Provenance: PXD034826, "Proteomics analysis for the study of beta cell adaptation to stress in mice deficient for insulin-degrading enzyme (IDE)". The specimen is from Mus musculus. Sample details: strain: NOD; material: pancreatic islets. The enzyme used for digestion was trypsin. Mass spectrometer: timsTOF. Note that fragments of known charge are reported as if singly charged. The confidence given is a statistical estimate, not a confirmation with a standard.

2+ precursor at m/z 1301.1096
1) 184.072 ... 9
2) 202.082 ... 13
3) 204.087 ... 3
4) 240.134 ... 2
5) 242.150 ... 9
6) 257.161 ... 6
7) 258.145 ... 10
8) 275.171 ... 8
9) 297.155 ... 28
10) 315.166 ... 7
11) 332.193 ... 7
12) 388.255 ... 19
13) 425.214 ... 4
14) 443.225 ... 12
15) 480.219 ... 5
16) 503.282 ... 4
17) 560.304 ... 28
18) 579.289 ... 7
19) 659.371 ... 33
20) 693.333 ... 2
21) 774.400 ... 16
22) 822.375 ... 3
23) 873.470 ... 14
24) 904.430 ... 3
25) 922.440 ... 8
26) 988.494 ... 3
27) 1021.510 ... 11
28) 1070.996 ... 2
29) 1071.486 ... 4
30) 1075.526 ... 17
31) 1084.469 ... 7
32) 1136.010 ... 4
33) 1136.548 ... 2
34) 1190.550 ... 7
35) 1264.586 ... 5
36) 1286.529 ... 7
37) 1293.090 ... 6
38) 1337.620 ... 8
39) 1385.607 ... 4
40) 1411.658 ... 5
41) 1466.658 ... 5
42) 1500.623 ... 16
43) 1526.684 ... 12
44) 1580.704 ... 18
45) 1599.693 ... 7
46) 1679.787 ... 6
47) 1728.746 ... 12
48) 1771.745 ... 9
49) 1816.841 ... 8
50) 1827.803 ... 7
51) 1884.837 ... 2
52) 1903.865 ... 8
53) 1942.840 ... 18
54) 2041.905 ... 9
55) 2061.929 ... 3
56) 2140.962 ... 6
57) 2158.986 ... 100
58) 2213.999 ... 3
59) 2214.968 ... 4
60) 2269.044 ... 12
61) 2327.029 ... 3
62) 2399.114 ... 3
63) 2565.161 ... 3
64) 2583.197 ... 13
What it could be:
1. [+57.0215]-GSLQPGTSHVNEFDSDVDVGDLQK (uncertain, 50%)
2. anything else (uncertain, 50%)
Measured neutral mass: 2600.205 Da
Interpreted peaks:
275.17: y2
388.26: y3
503.28: y4
560.30: y5
659.37: y6
774.40: y7
873.47: y8
988.49: y9
1075.53: y10
1190.55: y11
1337.62: y12
1466.66: y13
1580.70: y14
1679.79: y15
1816.84: y16
1903.87: y17
2061.93: y19
2158.99: y20
202.08: b2
315.17: b3
443.23: b4
922.44: b9
1021.51: b10
1264.59: b12
1411.66: b13
1526.68: b14
1728.75: b16
1827.80: b17
1942.84: b18
2041.91: b19
2327.03: b22
257.16: y2-H2O
258.15: y2-NH3
2140.96: y20-H2O
1071.00: y20-H2O²⁺
1071.49: y20-NH3²⁺
2269.04: y21-H2O
184.07: b2-H2O
297.16: b3-H2O
425.21: b4-H2O
579.29: b6-H2O
904.43: b9-H2O
242.15: internal LQ
480.22: internal HVNE